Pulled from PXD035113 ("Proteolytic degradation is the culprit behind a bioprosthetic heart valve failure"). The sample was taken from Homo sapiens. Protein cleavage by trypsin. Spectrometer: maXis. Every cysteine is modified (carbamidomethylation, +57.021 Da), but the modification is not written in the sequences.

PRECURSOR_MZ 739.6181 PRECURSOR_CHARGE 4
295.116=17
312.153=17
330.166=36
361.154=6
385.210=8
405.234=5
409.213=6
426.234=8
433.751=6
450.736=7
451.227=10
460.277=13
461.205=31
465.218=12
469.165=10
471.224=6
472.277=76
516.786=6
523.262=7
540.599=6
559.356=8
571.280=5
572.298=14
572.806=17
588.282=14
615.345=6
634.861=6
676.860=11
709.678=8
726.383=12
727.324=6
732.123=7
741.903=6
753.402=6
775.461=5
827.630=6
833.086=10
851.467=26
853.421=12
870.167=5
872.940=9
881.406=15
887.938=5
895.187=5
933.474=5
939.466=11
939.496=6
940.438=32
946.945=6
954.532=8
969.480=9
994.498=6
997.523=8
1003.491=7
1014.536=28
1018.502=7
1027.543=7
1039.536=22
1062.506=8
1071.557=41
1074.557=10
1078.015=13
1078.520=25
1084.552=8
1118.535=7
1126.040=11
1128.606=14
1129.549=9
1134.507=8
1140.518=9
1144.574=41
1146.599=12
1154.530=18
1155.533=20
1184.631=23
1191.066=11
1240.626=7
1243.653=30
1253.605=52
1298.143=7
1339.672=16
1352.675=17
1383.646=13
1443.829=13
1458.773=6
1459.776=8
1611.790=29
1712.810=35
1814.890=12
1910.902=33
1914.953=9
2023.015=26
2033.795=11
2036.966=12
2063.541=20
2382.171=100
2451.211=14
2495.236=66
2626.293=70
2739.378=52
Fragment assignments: [(472.277, "y(4)"), (853.421, "y(7)"), (940.438, "y(8)"), (1154.530, "y(10)"), (1253.605, "y(11)"), (1352.675, "y(12)"), (726.383, "y(13)^2+"), (1611.790, "y(14)"), (1712.810, "y(15)"), (2382.171, "y(21)"), (2495.236, "y(22)"), (2626.293, "y(23)"), (2739.378, "y(24)"), (330.166, "b(3)"), (461.205, "b(4)"), (409.213, "b(7)^2+"), (1144.574, "b(10)"), (1243.653, "b(11)"), (312.153, "b(3)-H2O"), (450.736, "b(8)-H2O^2+"), (451.227, "b(8)-NH3^2+"), (997.523, "b(9)-H2O"), (361.154, "int VTC"), (1155.533, "y(10) iso1")]
Rank 1: DTLMISRTPEVTCVVVDVSHEDPEVK (99%)
PTMs: only the fixed ones
Elemental formula: C125H207N33O45S2
Calculated mass: 2954.4365 Da
Intensity explained: 48%
Precursor neutral mass: 2954.443 Da
Likely interfering peptide: MYLGYEYVTAIR (2+), giving b(4) 465.218, y(5) 559.356, y(7) 851.467, y(9) 1071.557, y(10) 1184.631